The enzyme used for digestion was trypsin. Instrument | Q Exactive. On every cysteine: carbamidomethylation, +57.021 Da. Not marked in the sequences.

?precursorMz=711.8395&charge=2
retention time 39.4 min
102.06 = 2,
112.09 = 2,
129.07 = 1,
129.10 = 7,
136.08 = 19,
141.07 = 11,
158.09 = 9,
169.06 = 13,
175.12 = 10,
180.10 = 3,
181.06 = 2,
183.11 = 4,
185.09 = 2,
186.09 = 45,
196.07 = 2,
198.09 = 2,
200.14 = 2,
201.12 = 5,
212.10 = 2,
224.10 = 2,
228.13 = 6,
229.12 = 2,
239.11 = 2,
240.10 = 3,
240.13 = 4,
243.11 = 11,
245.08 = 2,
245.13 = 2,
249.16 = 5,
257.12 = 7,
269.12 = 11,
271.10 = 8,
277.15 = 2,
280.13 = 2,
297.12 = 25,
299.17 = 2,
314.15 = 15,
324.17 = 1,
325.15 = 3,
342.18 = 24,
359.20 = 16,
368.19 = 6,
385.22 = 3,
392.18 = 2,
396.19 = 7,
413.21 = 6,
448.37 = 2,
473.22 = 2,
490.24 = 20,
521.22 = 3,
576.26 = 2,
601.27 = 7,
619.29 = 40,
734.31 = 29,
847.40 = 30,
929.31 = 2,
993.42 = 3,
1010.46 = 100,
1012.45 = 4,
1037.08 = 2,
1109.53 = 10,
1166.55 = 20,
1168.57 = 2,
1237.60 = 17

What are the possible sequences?
ANAGVYIDEMPSR
Reliability: 99%

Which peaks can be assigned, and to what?
y1 175.12; y3 359.20; y4 490.24; y5 619.29; y6 734.31; y7 847.40; y8 1010.46; y9 1109.53; y10 1166.55; b2 186.09; b3 257.12; b4 314.15; b5 413.21; y2-NH3 245.13; y3-NH3 342.18; y4-NH3 473.22; y5-H2O 601.27; b2-NH3 169.06; b3-H2O 239.11; b3-NH3 240.10; b4-NH3 297.12; b5-NH3 396.19; a2 158.09; a5 385.22; AG internal 129.07; PS internal 185.09; ID-CO internal 201.12; AGV internal 228.13; ID internal 229.12; NAG internal 243.11; DE internal 245.08; YI-CO internal 249.16; YI internal 277.15; YID internal 392.18; YIDE internal 521.22; imm(E) 102.06; imm(Y) 136.08

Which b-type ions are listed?
b2, b3, b4 and b5.

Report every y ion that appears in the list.
y1, y3, y4, y5, y6, y7, y8, y9 and y10.

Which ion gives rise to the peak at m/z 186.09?
That peak, m/z 186.09, is b2: the first 2 residues (AN), charge 1+.

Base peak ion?
The m/z 1010.46 peak is y8, meaning the last 8 residues (YIDEMPSR), charge 1+.